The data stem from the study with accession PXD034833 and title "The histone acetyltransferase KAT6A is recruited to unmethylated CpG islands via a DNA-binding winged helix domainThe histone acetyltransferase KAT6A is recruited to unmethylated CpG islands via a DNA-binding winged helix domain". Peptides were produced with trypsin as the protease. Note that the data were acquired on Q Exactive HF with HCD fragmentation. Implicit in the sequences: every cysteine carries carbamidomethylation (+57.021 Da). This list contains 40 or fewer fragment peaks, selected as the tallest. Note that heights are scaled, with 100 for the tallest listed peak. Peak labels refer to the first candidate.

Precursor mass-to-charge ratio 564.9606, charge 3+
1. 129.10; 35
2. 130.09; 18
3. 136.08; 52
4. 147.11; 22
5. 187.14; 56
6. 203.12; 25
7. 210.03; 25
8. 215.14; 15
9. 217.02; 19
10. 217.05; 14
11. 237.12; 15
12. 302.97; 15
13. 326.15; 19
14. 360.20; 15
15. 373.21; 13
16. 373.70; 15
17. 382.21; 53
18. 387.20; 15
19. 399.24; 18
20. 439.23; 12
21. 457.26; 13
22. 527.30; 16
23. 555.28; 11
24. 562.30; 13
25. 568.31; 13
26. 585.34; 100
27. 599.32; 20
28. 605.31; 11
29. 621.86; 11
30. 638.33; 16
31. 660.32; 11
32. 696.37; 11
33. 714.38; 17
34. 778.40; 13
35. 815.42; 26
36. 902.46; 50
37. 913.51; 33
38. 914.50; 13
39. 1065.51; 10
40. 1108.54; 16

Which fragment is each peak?
  147.11 y1 +K
  585.34 y5
  714.38 y6 +E
  815.42 y7 +T
  902.46 y8 +S
  1065.51 y9 +Y
  399.24 b3 +RNK
  527.30 b4 +Q
  1108.54 b9
  660.32 b11²⁺ +PN
  129.10 y1-H2O
  130.09 y1-NH3
  568.31 y5-NH3
  696.37 y6-H2O
  382.21 b3-NH3
  387.20 b6-H2O²⁺
  326.15 int(PNN)
  439.23 int(PNNL)
  136.08 immonium Y

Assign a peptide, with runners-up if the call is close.
RNKQTYSTEPNNLK - 99%

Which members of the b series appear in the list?
b3, b4, b9 and b11.

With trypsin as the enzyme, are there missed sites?
Uncut after R1 and K3; total 2.

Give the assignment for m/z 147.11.
The identity of the m/z 147.11 peak is y1: the last residue (K), charge 1+.

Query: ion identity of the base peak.
m/z 585.34 represents y5, namely the last 5 residues (PNNLK), charge 1+.